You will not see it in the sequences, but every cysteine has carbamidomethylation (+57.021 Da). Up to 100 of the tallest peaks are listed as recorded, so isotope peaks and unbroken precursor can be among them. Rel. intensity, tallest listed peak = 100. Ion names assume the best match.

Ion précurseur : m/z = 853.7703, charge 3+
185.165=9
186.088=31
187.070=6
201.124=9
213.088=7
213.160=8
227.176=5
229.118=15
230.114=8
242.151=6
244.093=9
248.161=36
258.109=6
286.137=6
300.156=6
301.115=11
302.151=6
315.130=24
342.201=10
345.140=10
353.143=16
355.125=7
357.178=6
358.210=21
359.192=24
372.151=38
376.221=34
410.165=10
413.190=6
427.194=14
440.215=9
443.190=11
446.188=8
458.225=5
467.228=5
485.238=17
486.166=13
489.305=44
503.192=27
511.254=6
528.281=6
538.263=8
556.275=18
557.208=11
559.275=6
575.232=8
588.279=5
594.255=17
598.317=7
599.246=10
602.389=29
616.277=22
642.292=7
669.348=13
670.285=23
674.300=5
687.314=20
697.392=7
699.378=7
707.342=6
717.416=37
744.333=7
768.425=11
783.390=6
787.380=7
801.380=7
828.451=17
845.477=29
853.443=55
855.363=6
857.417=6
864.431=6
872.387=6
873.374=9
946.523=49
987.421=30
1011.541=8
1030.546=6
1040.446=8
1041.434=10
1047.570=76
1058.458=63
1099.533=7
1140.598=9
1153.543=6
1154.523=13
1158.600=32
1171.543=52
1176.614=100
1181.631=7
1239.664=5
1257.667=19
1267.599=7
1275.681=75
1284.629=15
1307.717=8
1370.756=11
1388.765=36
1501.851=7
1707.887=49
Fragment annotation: [(248.161, "y2"), (376.221, "y3"), (489.305, "y4"), (602.389, "y5"), (717.416, "y6"), (845.477, "y7"), (946.523, "y8"), (1047.570, "y9"), (1176.614, "y10"), (1275.681, "y11"), (1388.765, "y12"), (1501.851, "y13"), (186.088, "b2"), (315.130, "b3"), (372.151, "b4"), (503.192, "b5"), (616.277, "b6"), (687.314, "b7"), (744.333, "b8"), (872.387, "b10"), (987.421, "b11"), (1058.458, "b12"), (1171.543, "b13"), (1284.629, "b14"), (358.210, "y3-H2O"), (359.192, "y3-NH3"), (828.451, "y7-NH3"), (1030.546, "y9-NH3"), (1158.600, "y10-H2O"), (1257.667, "y11-H2O"), (1370.756, "y12-H2O"), (355.125, "b4-NH3"), (486.166, "b5-NH3"), (599.246, "b6-NH3"), (670.285, "b7-NH3"), (1040.446, "b12-H2O"), (1041.434, "b12-NH3"), (1153.543, "b13-H2O"), (1154.523, "b13-NH3"), (1267.599, "b14-NH3"), (588.279, "a6"), (185.165, "int(LV-CO)"), (187.070, "int(EG)"), (201.124, "int(VE-CO)"), (213.160, "int(LV)"), (227.176, "int(LL)"), (229.118, "int(VE)"), (230.114, "int(TQ)"), (242.151, "int(LQ)"), (244.093, "int(QD)"), (258.109, "int(AEG)"), (300.156, "int(DAL)"), (301.115, "int(GGAD)"), (302.151, "int(GMI)"), (342.201, "int(LVE)"), (345.140, "int(TQD)"), (357.178, "int(QDL)"), (446.188, "int(TTQD)"), (458.225, "int(TQDL)")]
Top candidate: NAEGMIAGGADALLVETTQDLLQTK - 99%
Mods: none; Mass error: -0.3 ppm; Bond coverage: 21 of 24; From protein: Methionine synthase (metH, A0ABY3Z9Q1); Location: 156-180; Species: Streptomyces rimosus; Observed mass: 2558.289 Da; Residues the ladder does not order: N1-A2, G9-A10, T24-K25

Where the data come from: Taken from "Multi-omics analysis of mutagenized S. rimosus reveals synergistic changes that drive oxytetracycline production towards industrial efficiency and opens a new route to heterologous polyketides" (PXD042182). Source organism: Streptomyces rimosus subsp. rimosus. Sample details: material: cells. Protease: trypsin. MS instrument: Q Exactive HF. Fragments with a clear isotope pattern were recalculated as singly charged ions.